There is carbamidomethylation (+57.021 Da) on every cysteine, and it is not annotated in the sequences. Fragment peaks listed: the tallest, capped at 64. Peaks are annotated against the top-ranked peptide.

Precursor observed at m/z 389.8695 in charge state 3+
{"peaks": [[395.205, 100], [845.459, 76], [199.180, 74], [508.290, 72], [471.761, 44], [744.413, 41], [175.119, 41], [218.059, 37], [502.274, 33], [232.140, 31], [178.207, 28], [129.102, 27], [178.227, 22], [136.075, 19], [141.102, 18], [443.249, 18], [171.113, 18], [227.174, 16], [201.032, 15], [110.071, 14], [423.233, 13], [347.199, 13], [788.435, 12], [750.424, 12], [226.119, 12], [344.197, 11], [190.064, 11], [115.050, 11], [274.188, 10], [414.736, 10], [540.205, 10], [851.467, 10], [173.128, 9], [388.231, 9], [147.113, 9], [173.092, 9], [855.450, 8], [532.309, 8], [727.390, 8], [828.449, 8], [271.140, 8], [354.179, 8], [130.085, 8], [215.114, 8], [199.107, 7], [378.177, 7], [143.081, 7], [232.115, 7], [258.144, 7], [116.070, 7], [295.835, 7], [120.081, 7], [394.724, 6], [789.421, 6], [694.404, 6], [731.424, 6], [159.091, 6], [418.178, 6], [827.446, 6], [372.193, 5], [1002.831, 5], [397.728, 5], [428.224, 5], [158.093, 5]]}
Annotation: 175.119 (y1 +R) | 232.140 (y2 +G) | 395.205 (y3 +Y) | 508.290 (y4 +I) | 750.424 (y5 +K(gg)) | 851.467 (y6 +T) | 218.059 (b2 +GC) | 418.178 (b4 +VT) | 158.093 (y1-NH3) | 215.114 (y2-NH3) | 378.177 (y3-NH3) | 190.064 (a2) | 136.075 (immonium Y)
Assignment: GCVTK(gg)IYGR
Confidence: 99%
Alternatives: none found
Modified residues: a diglycine remnant of ubiquitin on K5; Error: +0.0 ppm; Matched intensity: 32%; Source protein: RNA 3'-terminal phosphate cyclase (RTCA, O00442); Taxon: Homo sapiens; Precursor neutral mass: 1166.587 Da; Residues whose order the peaks leave open: G1-C2

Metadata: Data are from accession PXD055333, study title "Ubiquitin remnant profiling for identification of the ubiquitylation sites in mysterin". The sample was taken from Homo sapiens. Sample details: strain: HEK293T; material: cells; genotype: mysterin RING finger mutant (H4014N) overexpression; extract: K-ε-GG ubiquitin remnant peptide enrichment. The protease here was trypsin. Fragmentation: HCD; instrument: Orbitrap Fusion Lumos.